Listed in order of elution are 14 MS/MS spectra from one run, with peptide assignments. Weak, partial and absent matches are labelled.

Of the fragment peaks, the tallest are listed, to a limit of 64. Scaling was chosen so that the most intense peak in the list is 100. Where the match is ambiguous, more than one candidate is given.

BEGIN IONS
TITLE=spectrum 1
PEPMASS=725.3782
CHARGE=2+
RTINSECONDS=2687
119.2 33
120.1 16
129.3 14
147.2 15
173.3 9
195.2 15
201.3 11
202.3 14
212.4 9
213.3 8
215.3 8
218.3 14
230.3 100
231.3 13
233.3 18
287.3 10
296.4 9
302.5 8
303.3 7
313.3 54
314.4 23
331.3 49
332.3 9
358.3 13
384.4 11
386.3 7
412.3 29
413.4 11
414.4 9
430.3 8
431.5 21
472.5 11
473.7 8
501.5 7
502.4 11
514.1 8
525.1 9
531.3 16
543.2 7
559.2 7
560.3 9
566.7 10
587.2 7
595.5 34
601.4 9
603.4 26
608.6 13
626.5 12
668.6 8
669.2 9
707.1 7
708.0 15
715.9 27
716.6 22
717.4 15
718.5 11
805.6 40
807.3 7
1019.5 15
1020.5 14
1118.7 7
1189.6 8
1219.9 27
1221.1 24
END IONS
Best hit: TQTVTISDTANAVK with an M+1 precursor (0.90)
Annotated peaks:
mz,ion
147.2,y1+
431.5,y4+
502.4,y5+
603.4,y6+
805.6,y8+
1019.5,y10+
1118.7,y11+
1219.9,y12+
230.3,b2+
331.3,b3+
430.3,b4+
531.3,b5+
129.3,y1-H2O+
501.5,y10-H2O++
212.4,b2-H2O+
313.3,b3-H2O+
412.3,b4-H2O+
626.5,b6-H2O+
202.3,a2+
715.9,p-H2O++

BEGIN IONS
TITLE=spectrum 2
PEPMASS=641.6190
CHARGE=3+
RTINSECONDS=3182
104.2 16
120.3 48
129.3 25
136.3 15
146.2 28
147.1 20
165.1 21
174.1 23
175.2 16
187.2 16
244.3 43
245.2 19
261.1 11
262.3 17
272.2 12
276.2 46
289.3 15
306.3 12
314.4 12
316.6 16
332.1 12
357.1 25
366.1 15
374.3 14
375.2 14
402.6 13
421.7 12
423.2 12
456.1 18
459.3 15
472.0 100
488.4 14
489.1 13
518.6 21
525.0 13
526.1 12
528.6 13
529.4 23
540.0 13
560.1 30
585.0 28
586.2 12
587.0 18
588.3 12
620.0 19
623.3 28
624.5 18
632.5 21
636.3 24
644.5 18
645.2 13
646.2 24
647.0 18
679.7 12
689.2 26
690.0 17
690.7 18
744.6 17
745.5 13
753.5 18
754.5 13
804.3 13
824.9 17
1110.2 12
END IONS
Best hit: KGSGSEQEGEEEEGGERK with an M+1 precursor (0.65) or EVQGNESDLFMSYFTR (0.10)
Annotated peaks (best match):
mz,ion
804.3,y7+
753.5,y13++
560.1,b11++ or y10++
689.2,y12++ or b13++

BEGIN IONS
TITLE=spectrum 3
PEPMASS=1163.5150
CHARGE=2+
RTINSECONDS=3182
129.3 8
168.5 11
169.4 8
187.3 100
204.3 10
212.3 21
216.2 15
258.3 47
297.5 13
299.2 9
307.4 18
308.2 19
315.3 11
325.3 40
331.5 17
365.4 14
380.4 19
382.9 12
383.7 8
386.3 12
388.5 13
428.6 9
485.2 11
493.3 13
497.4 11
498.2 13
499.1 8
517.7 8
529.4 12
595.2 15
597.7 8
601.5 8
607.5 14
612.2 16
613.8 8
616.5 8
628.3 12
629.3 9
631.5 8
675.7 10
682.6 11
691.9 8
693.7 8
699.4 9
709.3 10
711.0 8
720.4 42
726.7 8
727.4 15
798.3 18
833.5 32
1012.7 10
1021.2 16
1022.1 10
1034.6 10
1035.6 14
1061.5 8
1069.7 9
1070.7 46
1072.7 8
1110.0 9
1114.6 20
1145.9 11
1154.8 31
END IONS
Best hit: NPLGDDDASATASKTETS(+79.97)QVAPA (0.30) or NPLGDDDASATAS(+79.97)KTETSQVAPA (0.20) or NPLGDDDASATASKTET(+79.97)SQVAPA (0.20) or NPLGDDDASATASKT(+79.97)ETSQVAPA (0.15)
Annotated peaks (best match):
mz,ion
187.3,y2+
258.3,y3+
212.3,b2+
325.3,b3+
497.4,b5+
612.2,b6+
727.4,b7+
798.3,b8+
307.4,b3-H2O+
308.2,b3-NH3+
365.4,b4-NH3+
709.3,b7-H2O+
699.4,a7+
1114.6,p-H3PO4++
1154.8,p-H2O++

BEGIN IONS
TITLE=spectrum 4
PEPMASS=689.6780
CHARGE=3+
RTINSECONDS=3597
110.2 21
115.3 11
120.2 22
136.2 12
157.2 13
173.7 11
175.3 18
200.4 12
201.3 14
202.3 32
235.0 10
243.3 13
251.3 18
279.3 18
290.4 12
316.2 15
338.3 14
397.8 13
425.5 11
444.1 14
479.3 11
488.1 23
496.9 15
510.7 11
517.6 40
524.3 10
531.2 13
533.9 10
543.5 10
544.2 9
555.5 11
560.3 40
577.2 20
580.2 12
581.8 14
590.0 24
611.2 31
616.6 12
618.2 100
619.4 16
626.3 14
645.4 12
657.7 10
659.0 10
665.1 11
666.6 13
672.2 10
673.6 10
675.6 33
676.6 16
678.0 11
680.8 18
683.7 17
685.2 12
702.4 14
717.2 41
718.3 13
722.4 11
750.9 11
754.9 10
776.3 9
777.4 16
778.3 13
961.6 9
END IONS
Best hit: SNPVHEIQSLDEVTNLDR with an M+1 precursor (0.85)
Annotated peaks:
mz,ion
175.3,y1+
517.6,y4+
618.2,y5+
717.2,y6+
961.6,y8+
645.4,y11++
777.4,b7+
496.9,b9++
611.2,b11++
675.6,b12++
202.3,b2+ or y3++
683.7,p-H2O+++
110.2,H immonium
619.4,y5+ 13C
718.3,y6+ 13C

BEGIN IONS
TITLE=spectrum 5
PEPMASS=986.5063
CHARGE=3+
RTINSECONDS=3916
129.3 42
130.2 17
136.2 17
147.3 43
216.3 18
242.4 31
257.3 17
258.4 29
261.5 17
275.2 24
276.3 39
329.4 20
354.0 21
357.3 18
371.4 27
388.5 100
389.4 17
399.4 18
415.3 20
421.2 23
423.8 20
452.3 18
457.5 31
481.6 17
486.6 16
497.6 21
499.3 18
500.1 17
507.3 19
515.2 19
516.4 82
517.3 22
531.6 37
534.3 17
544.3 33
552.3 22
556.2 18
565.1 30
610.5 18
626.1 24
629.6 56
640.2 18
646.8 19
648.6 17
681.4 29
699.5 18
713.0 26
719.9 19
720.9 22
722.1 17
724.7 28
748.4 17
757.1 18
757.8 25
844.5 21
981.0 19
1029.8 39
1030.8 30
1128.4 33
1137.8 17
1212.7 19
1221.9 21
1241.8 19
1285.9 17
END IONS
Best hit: FKAELTNSGSPYYQELVGQSQLQLQK with an M+1 precursor (0.75) or FKAELTN(+0.98)SGSPYYQELVGQSQLQLQK (0.05)
Annotated peaks (best match):
mz,ion
147.3,y1+
275.2,y2+
388.5,y3+
516.4,y4+
629.6,y5+
757.8,y6+
844.5,y7+
1029.8,y9+
1128.4,y10+
565.1,y10++
1241.8,y11+
276.3,b2+
648.6,b12++
129.3,y1-H2O+
257.3,y2-H2O+
371.4,y3-NH3+
329.4,b3-H2O+
258.4,b2-H2O+ or y2-NH3+
136.2,Y immonium
389.4,y3+ 13C
517.3,y4+ 13C
1030.8,y9+ 13C

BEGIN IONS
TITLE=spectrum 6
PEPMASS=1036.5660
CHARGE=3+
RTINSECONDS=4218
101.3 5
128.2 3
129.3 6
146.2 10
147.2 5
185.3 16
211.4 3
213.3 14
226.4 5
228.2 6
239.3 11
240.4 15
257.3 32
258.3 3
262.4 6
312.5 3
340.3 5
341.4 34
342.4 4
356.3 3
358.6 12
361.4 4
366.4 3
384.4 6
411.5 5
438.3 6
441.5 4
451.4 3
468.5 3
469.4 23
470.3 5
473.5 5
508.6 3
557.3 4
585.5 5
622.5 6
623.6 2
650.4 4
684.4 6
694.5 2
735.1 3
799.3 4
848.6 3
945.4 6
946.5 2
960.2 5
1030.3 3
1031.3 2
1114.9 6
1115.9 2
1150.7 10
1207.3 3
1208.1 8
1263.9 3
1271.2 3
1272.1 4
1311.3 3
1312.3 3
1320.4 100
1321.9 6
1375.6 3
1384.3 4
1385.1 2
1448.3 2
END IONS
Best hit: LVQQPQNASTFIN(+0.98)RPALGILPPENFVDK (0.35) or LVQQPQNASTFINRPALGILPPENFVDK with an M+1 precursor (0.25) or LVQQPQNASTFINRPALGILPPEN(+0.98)FVDK (0.05)
Annotated peaks (best match):
mz,ion
262.4,y2+
361.4,y3+
622.5,y5+
473.5,y8++
1150.7,y21++
1208.1,y22++
1272.1,y23++
1320.4,y24++
1384.3,y25++
213.3,b2+
341.4,b3+
469.4,b4+
694.5,b6+
129.3,y1-H2O+
451.4,b4-H2O+
185.3,a2+
470.3,b4+ 13C
623.6,y5+ 13C

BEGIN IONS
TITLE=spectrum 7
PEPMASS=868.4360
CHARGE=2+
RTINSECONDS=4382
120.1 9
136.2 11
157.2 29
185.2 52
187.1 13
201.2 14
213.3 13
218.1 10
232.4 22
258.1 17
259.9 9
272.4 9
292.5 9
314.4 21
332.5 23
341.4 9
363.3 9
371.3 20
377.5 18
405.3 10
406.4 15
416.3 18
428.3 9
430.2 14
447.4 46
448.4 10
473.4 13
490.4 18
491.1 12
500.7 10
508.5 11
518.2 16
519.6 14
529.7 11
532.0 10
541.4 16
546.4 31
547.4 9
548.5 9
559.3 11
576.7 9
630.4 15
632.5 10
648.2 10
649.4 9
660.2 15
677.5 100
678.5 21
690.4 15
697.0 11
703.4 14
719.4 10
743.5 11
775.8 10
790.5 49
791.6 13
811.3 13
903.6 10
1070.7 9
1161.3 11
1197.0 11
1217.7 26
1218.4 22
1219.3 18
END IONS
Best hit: IAEGFGDAALIMVDNAK with an M+1 precursor (0.90)
Annotated peaks:
mz,ion
332.5,y3+
447.4,y4+
546.4,y5+
677.5,y6+
790.5,y7+
903.6,y8+
1217.7,y12+
185.2,b2+
371.3,b4+
518.2,b5+
690.4,b7+
201.2,y2-NH3+
743.5,b8-H2O+
157.2,a2+
490.4,a5+
314.4,b3+ or y3-H2O+
120.1,F immonium
448.4,y4+ 13C
678.5,y6+ 13C
791.6,y7+ 13C

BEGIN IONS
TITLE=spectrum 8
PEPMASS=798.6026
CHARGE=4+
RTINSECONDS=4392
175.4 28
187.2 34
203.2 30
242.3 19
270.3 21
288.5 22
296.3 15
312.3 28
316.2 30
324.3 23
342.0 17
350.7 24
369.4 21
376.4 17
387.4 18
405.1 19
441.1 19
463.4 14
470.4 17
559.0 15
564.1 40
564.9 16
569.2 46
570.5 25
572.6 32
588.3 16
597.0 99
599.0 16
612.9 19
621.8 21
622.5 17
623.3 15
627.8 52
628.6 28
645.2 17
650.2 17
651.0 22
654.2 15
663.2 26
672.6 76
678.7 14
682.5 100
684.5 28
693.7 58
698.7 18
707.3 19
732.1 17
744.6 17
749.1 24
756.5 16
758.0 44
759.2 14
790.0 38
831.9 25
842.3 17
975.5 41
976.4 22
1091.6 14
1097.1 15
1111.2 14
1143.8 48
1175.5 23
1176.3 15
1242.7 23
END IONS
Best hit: HWMNLC(+57.02)EDGVTSVFEMGAHFSQ(+0.98)SVEHR (0.95)
Annotated peaks:
mz,ion
175.4,y1+
312.3,y2+
756.5,y6+
588.3,y15+++
975.5,y17++
651.0,y17+++
1111.2,y20++
324.3,b2+
569.2,b4+
682.5,b5+
342.0,b5++
842.3,b6+
1143.8,b9+
572.6,b9++
1242.7,b10+
621.8,b10++
672.6,b11++
296.3,a2+
1175.5,b20++ or y21++

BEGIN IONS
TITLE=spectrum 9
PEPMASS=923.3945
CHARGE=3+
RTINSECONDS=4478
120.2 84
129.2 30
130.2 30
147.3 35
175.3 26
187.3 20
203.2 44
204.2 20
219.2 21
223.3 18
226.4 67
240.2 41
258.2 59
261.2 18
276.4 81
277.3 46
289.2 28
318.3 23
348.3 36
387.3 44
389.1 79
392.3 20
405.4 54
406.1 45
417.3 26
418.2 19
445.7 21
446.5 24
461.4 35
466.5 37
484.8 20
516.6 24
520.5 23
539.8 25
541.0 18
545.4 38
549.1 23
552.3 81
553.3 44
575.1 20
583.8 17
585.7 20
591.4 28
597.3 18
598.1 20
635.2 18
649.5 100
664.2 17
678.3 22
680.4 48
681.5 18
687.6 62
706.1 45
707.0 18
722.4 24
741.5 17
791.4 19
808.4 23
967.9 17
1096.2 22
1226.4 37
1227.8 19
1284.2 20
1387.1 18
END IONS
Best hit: TTPQYMEGMEQVFEQC(+57.02)QQFEEK with an M+1 precursor (0.70) or TTPQYMEGMEQVFEQ(+0.98)C(+57.02)QQFEEK (0.15)
Annotated peaks (best match):
mz,ion
147.3,y1+
276.4,y2+
405.4,y3+
552.3,y4+
680.4,y5+
808.4,y6+
484.8,y7++
549.1,y8++
203.2,b2+
591.4,b5+
722.4,b6+
520.5,b9++
129.2,y1-H2O+
175.3,a2+
791.4,y6-NH3+ or y12-H2O++
120.2,F immonium
681.5,y5+ 13C

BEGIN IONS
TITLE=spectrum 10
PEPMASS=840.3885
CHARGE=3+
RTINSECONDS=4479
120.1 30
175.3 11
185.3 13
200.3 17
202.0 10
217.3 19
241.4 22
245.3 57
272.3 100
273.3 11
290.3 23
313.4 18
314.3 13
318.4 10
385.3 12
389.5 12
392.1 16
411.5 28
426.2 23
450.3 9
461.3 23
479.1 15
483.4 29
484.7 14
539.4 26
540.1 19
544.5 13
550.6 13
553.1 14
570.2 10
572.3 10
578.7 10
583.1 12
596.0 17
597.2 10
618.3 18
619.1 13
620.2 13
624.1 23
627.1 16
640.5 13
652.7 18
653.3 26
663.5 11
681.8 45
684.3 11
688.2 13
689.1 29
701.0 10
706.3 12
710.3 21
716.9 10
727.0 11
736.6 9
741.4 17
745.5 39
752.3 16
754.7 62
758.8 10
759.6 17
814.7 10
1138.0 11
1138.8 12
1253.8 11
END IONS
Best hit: DEFSYQEMIANLPLC(+57.02)SHPNPR with an M+1 precursor (0.45) or DEFSYQEMIAN(+0.98)LPLC(+57.02)SHPNPR (0.40)
Annotated peaks (best match):
mz,ion
175.3,y1+
272.3,y2+
483.4,y4+
539.4,y9++
596.0,y10++
1138.0,y19++
245.3,b2+
461.3,b4-H2O+
752.3,b6-H2O+
217.3,a2+
120.1,F immonium

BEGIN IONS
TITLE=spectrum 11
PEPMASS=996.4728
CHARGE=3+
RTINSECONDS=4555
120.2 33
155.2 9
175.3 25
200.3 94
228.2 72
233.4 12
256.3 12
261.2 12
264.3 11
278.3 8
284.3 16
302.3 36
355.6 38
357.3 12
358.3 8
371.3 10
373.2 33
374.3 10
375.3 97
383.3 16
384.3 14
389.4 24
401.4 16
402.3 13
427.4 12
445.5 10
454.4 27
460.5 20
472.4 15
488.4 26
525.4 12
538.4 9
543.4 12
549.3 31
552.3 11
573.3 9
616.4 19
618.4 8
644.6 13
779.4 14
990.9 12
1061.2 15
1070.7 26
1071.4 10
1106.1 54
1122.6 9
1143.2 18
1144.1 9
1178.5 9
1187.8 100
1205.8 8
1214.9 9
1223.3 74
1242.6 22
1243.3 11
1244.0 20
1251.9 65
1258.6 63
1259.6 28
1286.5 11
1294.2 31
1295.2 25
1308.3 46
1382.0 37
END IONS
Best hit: EGDVAAC(+57.02)YAN(+0.98)PSLAHEELGWTAALGLDR (0.70)
Annotated peaks:
mz,ion
175.3,y1+
460.5,y4+
573.3,y5+
644.6,y6+
1143.2,y21++
1223.3,y22++
1258.6,y23++
1294.2,y24++
302.3,b3+
401.4,b4+
543.4,b6+
779.4,b15++
525.4,b6-H2O+

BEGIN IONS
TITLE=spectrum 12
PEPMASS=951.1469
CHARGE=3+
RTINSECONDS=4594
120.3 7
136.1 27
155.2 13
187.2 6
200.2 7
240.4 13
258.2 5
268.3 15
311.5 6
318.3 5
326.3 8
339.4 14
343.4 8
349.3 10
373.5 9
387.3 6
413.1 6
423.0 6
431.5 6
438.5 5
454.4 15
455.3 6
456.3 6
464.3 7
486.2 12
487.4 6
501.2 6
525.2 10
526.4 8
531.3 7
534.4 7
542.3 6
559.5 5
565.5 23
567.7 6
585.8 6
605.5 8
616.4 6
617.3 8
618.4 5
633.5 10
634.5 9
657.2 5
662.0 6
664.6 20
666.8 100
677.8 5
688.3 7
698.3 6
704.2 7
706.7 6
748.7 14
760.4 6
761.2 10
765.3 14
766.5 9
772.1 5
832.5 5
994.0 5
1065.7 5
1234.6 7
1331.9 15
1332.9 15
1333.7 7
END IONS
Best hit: VSGELFAQAPVEQYPGIAVETVTDSSR with an M+1 precursor (0.85)
Annotated peaks:
mz,ion
349.3,y3+
464.3,y4+
565.5,y5+
664.6,y6+
765.3,y7+
1331.9,y13+
187.2,b2+
373.5,b4+
486.2,b5+
633.5,b6+
832.5,b8+
605.5,a6+
120.3,F immonium
136.1,Y immonium
766.5,y7+ 13C

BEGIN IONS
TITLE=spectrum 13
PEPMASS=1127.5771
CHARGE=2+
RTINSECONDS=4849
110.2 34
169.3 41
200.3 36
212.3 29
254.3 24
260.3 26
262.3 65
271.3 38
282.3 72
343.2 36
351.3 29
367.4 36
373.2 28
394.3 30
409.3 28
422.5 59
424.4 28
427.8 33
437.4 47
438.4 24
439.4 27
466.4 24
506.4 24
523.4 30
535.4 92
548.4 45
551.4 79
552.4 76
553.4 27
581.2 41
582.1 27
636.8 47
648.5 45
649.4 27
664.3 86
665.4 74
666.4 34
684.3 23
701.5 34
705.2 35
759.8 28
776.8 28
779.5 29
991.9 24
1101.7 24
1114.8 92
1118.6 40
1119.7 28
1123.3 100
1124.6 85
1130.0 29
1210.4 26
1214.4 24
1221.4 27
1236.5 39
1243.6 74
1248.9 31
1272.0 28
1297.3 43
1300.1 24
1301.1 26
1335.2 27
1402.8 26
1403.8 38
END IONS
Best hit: QAAPALLGEPLEGTELDEMLR with an M+1 precursor (0.80)
Annotated peaks:
mz,ion
548.4,y4+
1402.8,y12+
200.3,b2+
271.3,b3+
439.4,b5+
254.3,b3-NH3+
351.3,b4-NH3+
535.4,b6-NH3+
648.5,b7-NH3+

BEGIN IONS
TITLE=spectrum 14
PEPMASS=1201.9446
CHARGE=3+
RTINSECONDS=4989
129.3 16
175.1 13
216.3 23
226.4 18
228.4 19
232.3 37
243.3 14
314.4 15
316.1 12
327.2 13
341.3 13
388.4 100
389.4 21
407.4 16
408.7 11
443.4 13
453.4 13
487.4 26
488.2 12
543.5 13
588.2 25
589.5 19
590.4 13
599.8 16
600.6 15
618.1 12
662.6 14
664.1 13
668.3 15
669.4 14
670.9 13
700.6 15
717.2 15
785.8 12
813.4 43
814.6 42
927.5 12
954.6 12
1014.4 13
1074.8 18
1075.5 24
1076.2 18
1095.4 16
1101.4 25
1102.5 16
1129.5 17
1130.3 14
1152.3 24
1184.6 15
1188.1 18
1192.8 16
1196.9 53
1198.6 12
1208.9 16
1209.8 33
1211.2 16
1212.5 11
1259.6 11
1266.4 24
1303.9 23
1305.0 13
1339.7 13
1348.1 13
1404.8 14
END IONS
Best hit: LN(+0.98)SKPQDLTDAYGPPSNFLEIDIFNPQTVGVGR (0.50) or LNSKPQ(+0.98)DLTDAYGPPSNFLEIDIFNPQTVGVGR (0.20) or LNSKPQDLTDAYGPPSNFLEIDIFNPQTVGVGR with an M+1 precursor (0.05) or LNSKPQDLTDAYGPPSN(+0.98)FLEIDIFNPQTVGVGR (0.05)
Annotated peaks (best match):
mz,ion
175.1,y1+
232.3,y2+
388.4,y4+
487.4,y5+
813.4,y8+
407.4,y8++
927.5,y9+
1074.8,y10+
1129.5,y21++
1303.9,y24++
316.1,b3+
1184.6,b11+
1404.8,b13+
1095.4,b20++
314.4,y3-NH3+
389.4,y4+ 13C

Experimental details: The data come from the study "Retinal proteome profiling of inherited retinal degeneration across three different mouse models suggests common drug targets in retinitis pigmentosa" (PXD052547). Species: Mus musculus. The study profiles the retinal proteome of three inherited retinal degeneration mouse models (rd10, RhoP23H/WT and Rpe65 knockout) against age- and sex-matched wild-type mice to find shared disease pathways and drug targets in retinitis pigmentosa. Cohorts were raised at two institutions and measured in three facilities with data-dependent or data-independent acquisition. The runs here are P23H heterozygous retinas from one data-dependent acquisition cohort. Recorded for this sample: material: retina; genotype: RhoP23H/WT heterozygous; health: retinitis pigmentosa model (autosomal dominant). Digestion: trypsin. The peptide ions were fragmented by HCD; the mass spectrometer was Orbitrap Fusion Lumos. Fragment masses are of low resolution, good to about 0.5 m/z.